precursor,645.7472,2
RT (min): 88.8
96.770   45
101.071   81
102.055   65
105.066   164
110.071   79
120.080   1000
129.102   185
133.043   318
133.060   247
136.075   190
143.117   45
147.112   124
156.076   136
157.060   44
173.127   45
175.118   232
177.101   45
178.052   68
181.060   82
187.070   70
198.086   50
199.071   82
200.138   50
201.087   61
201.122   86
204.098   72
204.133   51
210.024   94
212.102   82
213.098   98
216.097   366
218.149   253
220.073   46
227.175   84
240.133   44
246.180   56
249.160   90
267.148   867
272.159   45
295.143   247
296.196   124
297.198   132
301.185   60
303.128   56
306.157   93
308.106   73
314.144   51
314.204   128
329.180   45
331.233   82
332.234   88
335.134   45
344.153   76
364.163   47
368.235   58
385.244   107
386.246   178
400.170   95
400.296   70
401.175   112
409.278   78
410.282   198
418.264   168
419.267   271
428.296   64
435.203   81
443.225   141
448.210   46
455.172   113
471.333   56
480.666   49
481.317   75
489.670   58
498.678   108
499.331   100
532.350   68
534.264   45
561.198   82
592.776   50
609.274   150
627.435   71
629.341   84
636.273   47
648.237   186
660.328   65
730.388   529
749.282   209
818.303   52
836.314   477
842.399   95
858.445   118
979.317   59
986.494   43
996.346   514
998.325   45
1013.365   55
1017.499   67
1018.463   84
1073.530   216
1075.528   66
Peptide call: FFC(cam)STSC(cam)STGH - 99%
Molecular formula: C53H75N15O19S2; Cleavages seen: 8 of 10; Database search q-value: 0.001; Precursor neutral mass: 1289.480 Da; Peptide ends: one end was not made by the enzyme; Residues whose order the peaks leave open: S6-C7
Fragment matches:
110.07 → H immonium
120.08 → F immonium
133.04 → C(cam) immonium
156.08 → y1
213.10 → y2
267.15 → a2
295.14 → b2
314.14 → y3
401.18 → y4
455.17 → b3
489.67 → y9-H2O 2+
498.68 → y9 2+
648.24 → y6
749.28 → y7
818.30 → y8-H2O
836.31 → y8
996.35 → y9

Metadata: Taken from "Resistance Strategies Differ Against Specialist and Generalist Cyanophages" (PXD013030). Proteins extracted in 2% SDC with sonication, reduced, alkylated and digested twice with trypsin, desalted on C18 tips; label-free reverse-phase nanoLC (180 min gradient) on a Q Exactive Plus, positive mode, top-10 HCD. The sample: organism: Synechococcus; treatment: cyanophage infection. Digestion was done with trypsin. Peptides were fragmented with HCD.